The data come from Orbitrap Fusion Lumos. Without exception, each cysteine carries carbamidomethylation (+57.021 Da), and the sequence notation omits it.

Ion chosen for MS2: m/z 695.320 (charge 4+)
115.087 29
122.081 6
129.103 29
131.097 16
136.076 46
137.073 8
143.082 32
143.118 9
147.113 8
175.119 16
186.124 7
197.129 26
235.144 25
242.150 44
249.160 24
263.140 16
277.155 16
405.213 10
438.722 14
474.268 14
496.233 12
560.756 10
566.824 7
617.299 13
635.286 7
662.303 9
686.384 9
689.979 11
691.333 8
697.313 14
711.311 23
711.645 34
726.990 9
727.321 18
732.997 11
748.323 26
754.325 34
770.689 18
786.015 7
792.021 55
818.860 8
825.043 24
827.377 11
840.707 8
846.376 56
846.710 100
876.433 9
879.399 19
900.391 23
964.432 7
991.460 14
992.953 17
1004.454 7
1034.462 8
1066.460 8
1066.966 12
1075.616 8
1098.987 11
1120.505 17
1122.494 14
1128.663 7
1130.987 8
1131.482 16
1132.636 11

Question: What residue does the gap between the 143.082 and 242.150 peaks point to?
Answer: Measured gap 99.068 versus residue mass 99.068: a match to valine (V).

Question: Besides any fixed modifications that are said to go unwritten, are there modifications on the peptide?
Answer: Yes. What should be reported: oxidation on M7.

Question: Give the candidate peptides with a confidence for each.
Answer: AAVYLEM(ox)GKYNECIEDCNKAVER
Reliability: near certain
Close rivals: none

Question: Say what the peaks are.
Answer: 115.087 a2, 136.076 imm Y, 143.082 b2, 175.119 y1, 186.124 int(GK), 235.144 int(VY-CO), 242.150 b3, 249.160 int(YL-CO), 263.140 int(VY), 277.155 int(YL), 405.213 b4, 438.722 y7(2+), 474.268 y4, 496.233 y8(2+), 560.756 y9(2+), 617.299 y10(2+), 662.303 y16(3+), 697.313 y11(2+), 711.311 y17(3+), 711.645 y17(3+) 13C, 754.325 y18(3+), 792.021 y19(3+), 818.860 y13(2+), 846.376 y20(3+), 846.710 y20(3+) 13C, 876.433 y7, 879.399 y21(3+), 900.391 y14(2+), 964.432 y15(2+), 991.460 y8, 992.953 y16(2+), 1034.462 y17-CH4SO(2+), 1066.460 y17(2+), 1066.966 y17(2+) 13C, 1098.987 y18-CH4SO(2+), 1120.505 y9, 1130.987 y18(2+), 1131.482 y18(2+) 13C

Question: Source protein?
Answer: Hsp70-Hsp90 organizing protein 1 (HOP1, Q9LNB6), residues 285 to 307.

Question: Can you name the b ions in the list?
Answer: b2, b3 and b4.

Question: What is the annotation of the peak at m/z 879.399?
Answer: m/z: 879.399 | Ion: y21(3+) | Description: the last 21 residues (VYLEMGKYNECIEDCNKAVER), charge 3+

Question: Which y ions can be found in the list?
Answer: y1, y4, y7, y8, y9, y10, y11, y13, y14, y15, y16, y17, y18, y19, y20 and y21.